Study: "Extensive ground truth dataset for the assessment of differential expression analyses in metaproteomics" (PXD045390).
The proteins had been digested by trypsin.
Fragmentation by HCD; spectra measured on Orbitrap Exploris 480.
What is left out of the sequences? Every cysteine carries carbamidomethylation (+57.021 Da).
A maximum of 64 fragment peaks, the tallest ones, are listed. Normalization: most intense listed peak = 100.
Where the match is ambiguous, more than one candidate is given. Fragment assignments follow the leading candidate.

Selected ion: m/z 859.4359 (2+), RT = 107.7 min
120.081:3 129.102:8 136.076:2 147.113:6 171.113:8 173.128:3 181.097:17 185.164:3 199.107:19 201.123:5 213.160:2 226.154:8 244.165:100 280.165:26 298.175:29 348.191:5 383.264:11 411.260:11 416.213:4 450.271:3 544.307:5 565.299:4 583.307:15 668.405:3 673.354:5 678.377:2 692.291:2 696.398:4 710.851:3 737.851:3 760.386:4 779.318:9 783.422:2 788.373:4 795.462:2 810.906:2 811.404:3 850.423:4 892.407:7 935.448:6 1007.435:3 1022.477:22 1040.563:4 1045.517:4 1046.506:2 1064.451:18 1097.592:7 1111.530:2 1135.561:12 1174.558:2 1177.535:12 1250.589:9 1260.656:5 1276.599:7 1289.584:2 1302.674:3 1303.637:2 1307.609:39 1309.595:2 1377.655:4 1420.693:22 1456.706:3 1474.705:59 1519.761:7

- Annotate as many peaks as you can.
  y1+ +K (147.113) | y2+ +P (244.165) | y4+ +GD (416.213) | y5+ +K (544.307) | y6+ +E (673.354) | y7+ +D (788.373) | y8+ +F (935.448) | y9+ +S (1022.477) | y10+ +I (1135.561) | y11+ +D (1250.589) | y12+ +G (1307.609) | y13+ +L (1420.693) | y13++ (710.851) | y14+ +V (1519.761) | y14++ (760.386) | y15++ +T (810.906) | b2+ +PT (199.107) | b3+ +V (298.175) | b4+ +L (411.260) | b6+ +GD (583.307) | b7+ +I (696.398) | b8+ +S (783.422) | b10+ +FD (1045.517) | b11+ +E (1174.558) | b14+ +KGD (1474.705) | b14++ (737.851) | y1-H2O+ (129.102) | y2-H2O+ (226.154) | b2-H2O+ (181.097) | b3-H2O+ (280.165) | b5-H2O+ (450.271) | b6-H2O+ (565.299) | b7-H2O+ (678.377) | b14-H2O+ (1456.706) | a2+ (171.113) | a4+ (383.264) | p-H2O++ (850.423) | int. TV-CO (173.128) | int. VL-CO (185.164) | int. TV (201.123) | int. VL (213.160) | int. ISF (348.191) | Imm-F (120.081) | y15++ iso1 (811.404)

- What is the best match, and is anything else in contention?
  PTVLGDISFDEKGDPK
P(correct): 99%